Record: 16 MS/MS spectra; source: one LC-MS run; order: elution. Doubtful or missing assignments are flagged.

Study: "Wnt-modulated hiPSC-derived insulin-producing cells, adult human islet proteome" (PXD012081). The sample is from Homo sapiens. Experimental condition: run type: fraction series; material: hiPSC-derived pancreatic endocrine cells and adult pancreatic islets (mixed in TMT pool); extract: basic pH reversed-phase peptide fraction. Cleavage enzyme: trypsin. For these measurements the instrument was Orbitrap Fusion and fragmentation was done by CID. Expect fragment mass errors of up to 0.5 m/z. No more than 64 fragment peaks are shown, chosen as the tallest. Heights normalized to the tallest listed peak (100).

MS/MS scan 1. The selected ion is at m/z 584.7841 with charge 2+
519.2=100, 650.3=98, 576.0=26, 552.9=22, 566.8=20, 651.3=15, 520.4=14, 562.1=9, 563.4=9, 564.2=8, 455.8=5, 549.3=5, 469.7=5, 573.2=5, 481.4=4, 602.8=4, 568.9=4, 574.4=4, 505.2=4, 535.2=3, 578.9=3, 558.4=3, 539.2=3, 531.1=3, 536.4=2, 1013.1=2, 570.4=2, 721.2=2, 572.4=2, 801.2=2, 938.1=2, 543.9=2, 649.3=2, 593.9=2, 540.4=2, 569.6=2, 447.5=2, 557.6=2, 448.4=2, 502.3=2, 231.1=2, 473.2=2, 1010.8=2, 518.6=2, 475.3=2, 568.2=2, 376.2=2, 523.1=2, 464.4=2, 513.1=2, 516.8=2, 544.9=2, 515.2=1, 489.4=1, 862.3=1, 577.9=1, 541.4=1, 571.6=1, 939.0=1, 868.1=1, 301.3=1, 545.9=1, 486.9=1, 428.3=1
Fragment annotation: no assignments
Sequences that fit: not identified
Observed mass: 1167.554 Da

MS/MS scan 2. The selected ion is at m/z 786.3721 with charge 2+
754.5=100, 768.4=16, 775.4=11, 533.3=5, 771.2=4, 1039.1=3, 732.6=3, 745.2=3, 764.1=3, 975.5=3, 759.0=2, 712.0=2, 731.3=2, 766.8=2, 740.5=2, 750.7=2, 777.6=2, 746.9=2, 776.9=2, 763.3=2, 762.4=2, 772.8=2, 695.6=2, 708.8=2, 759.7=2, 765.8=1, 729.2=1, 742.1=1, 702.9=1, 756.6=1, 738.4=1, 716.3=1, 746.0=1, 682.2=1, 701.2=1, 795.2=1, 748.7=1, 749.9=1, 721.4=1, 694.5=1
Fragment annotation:
533.3,b3
Sequences that fit:
1. [TMT6plex]-STDTSC[Carbamidomethyl]QM[Oxidation]AGLR (confidence 0.25)
2. something else (confidence 0.75)
Observed mass: 1570.730 Da

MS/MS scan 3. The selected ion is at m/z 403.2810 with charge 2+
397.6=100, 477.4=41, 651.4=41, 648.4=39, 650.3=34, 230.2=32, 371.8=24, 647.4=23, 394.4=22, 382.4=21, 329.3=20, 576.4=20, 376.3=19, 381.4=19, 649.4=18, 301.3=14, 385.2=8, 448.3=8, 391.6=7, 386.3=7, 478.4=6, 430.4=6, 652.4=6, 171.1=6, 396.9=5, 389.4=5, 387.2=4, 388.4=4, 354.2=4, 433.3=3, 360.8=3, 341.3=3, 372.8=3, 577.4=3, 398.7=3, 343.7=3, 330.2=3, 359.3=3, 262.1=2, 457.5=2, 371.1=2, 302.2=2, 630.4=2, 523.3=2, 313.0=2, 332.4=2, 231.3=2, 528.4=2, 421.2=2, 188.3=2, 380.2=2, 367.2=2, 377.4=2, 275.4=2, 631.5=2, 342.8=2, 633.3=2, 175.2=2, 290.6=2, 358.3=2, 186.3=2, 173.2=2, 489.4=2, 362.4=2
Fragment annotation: no assignments
Sequences that fit: no confident match
Observed mass: 804.547 Da

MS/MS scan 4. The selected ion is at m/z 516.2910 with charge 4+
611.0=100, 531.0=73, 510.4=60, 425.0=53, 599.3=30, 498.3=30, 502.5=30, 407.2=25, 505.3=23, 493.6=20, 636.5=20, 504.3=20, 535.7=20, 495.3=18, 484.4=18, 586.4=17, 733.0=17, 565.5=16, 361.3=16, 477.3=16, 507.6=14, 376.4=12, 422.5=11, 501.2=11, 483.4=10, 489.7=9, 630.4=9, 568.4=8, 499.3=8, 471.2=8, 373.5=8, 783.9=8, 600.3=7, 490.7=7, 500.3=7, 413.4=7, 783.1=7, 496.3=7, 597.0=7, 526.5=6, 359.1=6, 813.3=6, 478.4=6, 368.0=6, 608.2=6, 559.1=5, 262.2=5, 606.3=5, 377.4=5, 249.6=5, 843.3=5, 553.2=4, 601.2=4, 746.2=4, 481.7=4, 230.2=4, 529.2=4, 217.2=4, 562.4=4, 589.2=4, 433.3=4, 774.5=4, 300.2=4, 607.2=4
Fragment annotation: no assignments
Sequences that fit: no confident match
Observed mass: 2061.135 Da

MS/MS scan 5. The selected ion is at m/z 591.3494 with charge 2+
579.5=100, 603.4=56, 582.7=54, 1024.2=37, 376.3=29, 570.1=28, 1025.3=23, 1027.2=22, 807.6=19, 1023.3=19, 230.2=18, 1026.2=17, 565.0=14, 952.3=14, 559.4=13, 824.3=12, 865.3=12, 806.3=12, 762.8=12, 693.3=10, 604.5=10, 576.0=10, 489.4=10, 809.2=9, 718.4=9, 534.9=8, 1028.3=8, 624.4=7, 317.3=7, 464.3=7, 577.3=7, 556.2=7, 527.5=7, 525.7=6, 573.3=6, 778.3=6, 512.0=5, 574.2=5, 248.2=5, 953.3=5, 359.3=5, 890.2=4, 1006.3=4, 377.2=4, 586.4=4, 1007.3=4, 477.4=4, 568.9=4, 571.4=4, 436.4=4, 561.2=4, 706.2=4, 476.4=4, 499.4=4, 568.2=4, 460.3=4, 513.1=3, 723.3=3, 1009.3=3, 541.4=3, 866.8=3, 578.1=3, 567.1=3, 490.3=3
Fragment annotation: no assignments
Sequences that fit: no reliable match
Observed mass: 1180.684 Da

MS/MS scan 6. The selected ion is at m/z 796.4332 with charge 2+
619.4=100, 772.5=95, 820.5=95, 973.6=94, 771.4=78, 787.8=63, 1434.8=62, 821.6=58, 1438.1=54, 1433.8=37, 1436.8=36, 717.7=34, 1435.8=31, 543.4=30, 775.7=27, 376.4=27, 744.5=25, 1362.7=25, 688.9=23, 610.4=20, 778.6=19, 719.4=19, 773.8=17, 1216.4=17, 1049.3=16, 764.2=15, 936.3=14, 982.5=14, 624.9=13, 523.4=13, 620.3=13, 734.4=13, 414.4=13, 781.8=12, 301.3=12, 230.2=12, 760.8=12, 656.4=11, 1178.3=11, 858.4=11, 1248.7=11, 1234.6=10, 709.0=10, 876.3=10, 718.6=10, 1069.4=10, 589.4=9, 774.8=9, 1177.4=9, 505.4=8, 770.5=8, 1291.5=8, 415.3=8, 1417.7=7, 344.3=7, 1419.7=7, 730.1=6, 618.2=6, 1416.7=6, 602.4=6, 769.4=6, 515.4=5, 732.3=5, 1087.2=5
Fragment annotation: no assignments
Sequences that fit: unknown
Observed mass: 1590.852 Da

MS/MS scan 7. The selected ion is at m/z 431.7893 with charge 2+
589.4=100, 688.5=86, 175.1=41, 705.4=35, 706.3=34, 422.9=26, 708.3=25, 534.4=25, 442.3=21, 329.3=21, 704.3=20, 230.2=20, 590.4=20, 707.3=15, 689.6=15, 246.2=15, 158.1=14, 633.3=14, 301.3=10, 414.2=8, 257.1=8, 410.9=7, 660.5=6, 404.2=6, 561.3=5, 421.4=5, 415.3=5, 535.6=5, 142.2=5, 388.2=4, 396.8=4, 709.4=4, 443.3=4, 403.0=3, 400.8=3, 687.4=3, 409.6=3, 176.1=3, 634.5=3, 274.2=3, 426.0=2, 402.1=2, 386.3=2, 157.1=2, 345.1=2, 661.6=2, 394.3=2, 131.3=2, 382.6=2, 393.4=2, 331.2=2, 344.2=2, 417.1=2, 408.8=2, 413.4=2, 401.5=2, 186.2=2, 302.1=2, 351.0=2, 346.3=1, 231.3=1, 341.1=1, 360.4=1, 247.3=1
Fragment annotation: no assignments
Sequences that fit: unknown
Observed mass: 861.564 Da

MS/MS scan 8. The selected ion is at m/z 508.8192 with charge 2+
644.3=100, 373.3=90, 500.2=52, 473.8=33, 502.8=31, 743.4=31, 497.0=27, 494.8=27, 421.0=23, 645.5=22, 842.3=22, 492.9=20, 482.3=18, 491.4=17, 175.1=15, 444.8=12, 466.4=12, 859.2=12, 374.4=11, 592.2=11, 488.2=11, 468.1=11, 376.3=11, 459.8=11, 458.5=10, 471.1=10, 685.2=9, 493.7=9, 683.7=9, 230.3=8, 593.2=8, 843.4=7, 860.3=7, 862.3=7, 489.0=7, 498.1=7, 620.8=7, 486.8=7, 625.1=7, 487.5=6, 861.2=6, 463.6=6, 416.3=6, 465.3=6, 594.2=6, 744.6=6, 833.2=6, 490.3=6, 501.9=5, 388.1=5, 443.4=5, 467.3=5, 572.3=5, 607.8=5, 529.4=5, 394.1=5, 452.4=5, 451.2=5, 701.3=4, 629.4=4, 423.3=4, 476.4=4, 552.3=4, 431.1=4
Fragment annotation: no assignments
Sequences that fit: no peptide assigned
Observed mass: 1015.624 Da

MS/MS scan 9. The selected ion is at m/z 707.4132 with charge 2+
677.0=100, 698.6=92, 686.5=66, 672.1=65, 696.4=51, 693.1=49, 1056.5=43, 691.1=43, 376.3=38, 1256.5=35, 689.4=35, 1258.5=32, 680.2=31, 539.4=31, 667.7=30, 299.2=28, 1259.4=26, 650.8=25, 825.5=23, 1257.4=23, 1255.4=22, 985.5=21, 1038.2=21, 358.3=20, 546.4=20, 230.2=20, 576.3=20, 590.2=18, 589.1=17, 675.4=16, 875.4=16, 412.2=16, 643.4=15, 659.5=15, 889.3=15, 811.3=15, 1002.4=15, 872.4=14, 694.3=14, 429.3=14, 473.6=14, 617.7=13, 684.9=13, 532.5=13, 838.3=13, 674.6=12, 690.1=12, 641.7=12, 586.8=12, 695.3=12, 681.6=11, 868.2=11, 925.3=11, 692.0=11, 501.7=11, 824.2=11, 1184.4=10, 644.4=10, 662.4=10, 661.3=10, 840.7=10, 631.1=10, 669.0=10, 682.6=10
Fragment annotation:
376.3,y1
546.4,y3
985.5,y6
1056.5,y7
358.3,b1
429.3,b2
576.3,b3
412.2,b2-NH3
698.6,precursor-H2O²⁺
Sequences that fit:
1. [TMT6plex]-QAFEYGIK[TMT6plex] (confidence 0.65)
2. something else (confidence 0.35)
Observed mass: 1412.812 Da

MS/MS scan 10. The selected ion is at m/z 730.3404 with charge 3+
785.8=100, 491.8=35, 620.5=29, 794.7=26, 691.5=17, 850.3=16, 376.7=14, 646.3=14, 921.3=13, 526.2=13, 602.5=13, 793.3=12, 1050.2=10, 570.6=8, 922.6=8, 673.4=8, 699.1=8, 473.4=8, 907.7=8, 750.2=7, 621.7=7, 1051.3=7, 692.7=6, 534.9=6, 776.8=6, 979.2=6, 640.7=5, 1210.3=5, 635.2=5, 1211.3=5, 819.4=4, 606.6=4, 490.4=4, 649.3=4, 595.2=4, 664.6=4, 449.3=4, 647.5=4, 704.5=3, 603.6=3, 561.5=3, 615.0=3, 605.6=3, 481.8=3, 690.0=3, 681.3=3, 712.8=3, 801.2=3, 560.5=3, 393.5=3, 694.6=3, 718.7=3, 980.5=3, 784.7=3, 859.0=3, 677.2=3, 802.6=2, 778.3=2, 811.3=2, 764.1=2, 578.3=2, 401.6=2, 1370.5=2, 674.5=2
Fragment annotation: no assignments
Sequences that fit: no confident match
Observed mass: 2187.999 Da

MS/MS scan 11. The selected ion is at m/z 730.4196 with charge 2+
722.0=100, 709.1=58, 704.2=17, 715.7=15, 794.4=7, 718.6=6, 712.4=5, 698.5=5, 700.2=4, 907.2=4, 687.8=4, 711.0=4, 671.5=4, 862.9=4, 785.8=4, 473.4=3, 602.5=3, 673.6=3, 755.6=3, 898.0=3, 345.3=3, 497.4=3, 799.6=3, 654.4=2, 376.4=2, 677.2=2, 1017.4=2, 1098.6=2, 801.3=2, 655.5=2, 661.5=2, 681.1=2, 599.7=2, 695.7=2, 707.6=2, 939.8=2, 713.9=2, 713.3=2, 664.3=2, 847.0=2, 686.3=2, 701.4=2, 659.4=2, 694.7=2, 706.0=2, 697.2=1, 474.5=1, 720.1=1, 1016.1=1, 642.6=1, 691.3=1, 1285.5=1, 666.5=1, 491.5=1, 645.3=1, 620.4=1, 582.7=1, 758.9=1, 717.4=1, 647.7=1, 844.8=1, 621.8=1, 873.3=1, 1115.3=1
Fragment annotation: no assignments
Sequences that fit: no peptide assigned
Observed mass: 1458.825 Da

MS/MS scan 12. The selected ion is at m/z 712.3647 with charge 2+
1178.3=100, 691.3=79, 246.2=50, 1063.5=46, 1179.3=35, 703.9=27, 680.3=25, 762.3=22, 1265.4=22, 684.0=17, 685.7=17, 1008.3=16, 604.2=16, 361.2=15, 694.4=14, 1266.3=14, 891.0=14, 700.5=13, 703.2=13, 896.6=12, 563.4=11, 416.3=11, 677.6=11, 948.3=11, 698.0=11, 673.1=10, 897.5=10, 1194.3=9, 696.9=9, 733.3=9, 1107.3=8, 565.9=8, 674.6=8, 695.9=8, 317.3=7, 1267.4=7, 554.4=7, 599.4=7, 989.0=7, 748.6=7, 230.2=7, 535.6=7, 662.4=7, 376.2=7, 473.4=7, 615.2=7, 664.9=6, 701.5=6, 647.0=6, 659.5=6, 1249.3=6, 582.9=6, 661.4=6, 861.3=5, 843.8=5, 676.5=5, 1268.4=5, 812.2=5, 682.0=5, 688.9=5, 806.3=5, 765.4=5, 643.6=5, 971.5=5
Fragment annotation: no assignments
Sequences that fit: none found
Observed mass: 1422.715 Da

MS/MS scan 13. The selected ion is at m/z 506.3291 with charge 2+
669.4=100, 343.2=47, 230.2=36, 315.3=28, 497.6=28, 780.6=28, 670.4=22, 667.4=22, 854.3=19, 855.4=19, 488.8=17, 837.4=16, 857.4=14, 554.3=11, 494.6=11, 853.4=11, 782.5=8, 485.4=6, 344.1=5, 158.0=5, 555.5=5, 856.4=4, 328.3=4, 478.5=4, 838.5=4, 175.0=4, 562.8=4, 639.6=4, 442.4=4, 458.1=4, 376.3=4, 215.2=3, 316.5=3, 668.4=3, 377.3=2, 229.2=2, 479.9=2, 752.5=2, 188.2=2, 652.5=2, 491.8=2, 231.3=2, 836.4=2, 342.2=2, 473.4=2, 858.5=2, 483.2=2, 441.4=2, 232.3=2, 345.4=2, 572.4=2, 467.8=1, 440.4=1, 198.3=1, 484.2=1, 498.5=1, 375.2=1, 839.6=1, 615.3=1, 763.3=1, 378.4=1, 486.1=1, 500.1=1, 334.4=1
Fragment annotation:
175.0,y1
669.4,y6
343.2,b1
554.3,b3
667.4,b4
780.6,b5
837.4,b6
158.0,y1-NH3
215.2,y2-NH3
328.3,y3-NH3
315.3,a1
752.5,a5
497.6,precursor-H2O²⁺
555.5,b3+i
668.4,b4+i
670.4,y6+i
838.5,b6+i
Sequences that fit:
1. [TMT6plex]-LPNLLGR (confidence 0.90)
PTMs: a TMT 6/10/11-plex tag on the N-terminus
Precursor mass error: -0.3 ppm
Backbone bonds with an ion: 5 of 6
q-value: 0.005
Observed mass: 1010.644 Da

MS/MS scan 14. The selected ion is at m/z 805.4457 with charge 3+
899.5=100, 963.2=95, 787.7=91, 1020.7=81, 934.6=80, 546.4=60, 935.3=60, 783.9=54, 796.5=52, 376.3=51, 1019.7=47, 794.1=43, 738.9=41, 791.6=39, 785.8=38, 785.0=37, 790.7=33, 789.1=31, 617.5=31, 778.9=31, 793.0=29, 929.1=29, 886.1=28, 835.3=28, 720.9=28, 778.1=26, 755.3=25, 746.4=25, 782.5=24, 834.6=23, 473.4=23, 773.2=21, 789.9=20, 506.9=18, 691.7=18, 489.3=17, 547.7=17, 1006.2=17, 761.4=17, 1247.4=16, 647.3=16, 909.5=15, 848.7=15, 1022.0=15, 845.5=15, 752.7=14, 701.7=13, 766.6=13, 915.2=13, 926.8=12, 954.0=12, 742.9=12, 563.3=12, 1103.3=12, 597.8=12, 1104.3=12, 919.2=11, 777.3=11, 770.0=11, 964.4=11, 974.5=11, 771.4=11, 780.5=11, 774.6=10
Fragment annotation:
376.3,y1
489.3,y2
546.4,y3
617.5,y4
746.4,y5
845.5,y6
974.5,y7
506.9,b8²⁺
563.3,b9²⁺
720.9,b12²⁺
785.8,b13²⁺
835.3,b14²⁺
899.5,b15²⁺
935.3,b16²⁺
796.5,b6-H2O
Sequences that fit:
1. [TMT6plex]-ESSHSGVVLSVEEVEAGLK[TMT6plex] (confidence 0.98)
PTMs: a TMT 6/10/11-plex tag on the N-terminus and a TMT 6/10/11-plex tag on K19
Precursor mass error: +1.9 ppm
Backbone bonds with an ion: 9 of 18
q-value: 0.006
Observed mass: 2413.315 Da

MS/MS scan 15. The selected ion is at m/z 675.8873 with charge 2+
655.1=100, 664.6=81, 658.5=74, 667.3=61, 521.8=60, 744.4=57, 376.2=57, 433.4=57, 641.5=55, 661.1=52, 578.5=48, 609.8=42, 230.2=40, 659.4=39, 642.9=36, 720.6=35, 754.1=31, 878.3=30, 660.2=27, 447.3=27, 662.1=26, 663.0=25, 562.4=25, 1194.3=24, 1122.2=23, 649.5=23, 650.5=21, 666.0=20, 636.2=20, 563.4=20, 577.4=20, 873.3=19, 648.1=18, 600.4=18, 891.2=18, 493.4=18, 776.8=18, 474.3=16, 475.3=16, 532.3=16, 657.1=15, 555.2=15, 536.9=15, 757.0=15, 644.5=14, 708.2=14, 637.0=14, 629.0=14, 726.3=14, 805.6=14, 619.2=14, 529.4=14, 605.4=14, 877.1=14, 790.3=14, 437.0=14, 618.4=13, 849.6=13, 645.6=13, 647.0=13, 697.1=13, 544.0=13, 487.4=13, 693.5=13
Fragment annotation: no assignments
Sequences that fit: unassigned
Observed mass: 1349.760 Da

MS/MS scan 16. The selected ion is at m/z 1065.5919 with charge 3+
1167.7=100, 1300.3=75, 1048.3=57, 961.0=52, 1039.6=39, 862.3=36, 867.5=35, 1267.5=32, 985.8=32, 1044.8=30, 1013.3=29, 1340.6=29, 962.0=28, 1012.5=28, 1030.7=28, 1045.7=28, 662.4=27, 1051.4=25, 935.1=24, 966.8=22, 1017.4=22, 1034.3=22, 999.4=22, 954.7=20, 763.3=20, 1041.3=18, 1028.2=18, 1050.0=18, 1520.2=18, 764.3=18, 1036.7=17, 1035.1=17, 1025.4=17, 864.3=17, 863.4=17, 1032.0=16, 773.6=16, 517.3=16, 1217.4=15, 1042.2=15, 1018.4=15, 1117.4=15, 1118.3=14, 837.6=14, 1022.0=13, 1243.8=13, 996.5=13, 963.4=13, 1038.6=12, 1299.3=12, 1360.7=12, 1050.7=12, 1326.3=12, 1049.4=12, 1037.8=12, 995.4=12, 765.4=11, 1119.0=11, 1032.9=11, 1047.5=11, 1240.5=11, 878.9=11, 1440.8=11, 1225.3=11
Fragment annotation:
662.4,y4
864.3,y6
1013.3,y14²⁺
1119.0,y17²⁺
517.3,b3
763.3,b5
862.3,b6
878.9,b13²⁺
935.1,b14²⁺
985.8,b15²⁺
1117.4,b17²⁺
1267.5,b20²⁺
863.4,b6+i
Sequences that fit:
1. [TMT6plex]-ATDFVVPGPGK[TMT6plex]VEITYTPSDGTQK[TMT6plex] (confidence 0.90)
PTMs: a TMT 6/10/11-plex tag on the N-terminus, a TMT 6/10/11-plex tag on K11 and a TMT 6/10/11-plex tag on K24
Precursor mass error: +1.9 ppm
Backbone bonds with an ion: 11 of 23
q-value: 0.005
Observed mass: 3193.754 Da